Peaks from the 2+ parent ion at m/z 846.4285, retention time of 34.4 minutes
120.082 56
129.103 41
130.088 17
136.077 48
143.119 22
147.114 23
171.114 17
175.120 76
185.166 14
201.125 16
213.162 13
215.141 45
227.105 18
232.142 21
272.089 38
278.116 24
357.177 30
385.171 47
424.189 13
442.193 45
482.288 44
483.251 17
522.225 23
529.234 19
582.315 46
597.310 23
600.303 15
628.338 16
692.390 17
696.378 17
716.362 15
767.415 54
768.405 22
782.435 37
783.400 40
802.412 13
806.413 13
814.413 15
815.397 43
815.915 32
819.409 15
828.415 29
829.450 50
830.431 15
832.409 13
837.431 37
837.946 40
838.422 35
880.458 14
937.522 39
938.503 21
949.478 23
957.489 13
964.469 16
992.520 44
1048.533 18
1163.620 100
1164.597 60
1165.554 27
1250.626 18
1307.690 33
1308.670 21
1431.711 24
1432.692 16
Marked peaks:
y11	1163.620
y1	175.120
y7	767.415
b3	385.171
y11 2+	582.315
b4	442.193
y4	482.288
y9	937.522
b2	272.089
parent-H2O 2+	837.431
y13	1307.690
a3	357.177
y5	597.310
y15 2+	768.405
y2	232.142
b5	529.234
y10-H2O	1048.533
y12	1250.626
y6	696.378
b4-H2O	424.189
Best match: [+27.9949]-QDLGSPEGIAVDHLGR
Assignment confidence: good
Mods: formylation on the N-terminus; Chemical formula: C71H114N22O26; Precursor mass error: +8.9 ppm; Matched intensity: 40%; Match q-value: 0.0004; From protein: Nidogen-1 (NID1, P14543); Stretches of unproven order: P6-E7, G8-I9, H13-L14

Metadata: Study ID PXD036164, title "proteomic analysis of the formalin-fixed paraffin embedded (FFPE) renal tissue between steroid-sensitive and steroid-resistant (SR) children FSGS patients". Species of origin: Homo sapiens. Pediatric focal segmental glomerulosclerosis patients were compared by steroid response to find proteins and pathways linked to steroid resistance. Formalin-fixed paraffin-embedded renal biopsies from steroid-sensitive and steroid-resistant patients were profiled by label-free LC-MS/MS proteomics. Sample conditions: material: kidney biopsy, formalin-fixed paraffin-embedded; clinical group: focal segmental glomerulosclerosis (children). For digestion, trypsin was used. The fragmentation method was HCD, and the measurements were made on Q Exactive HF.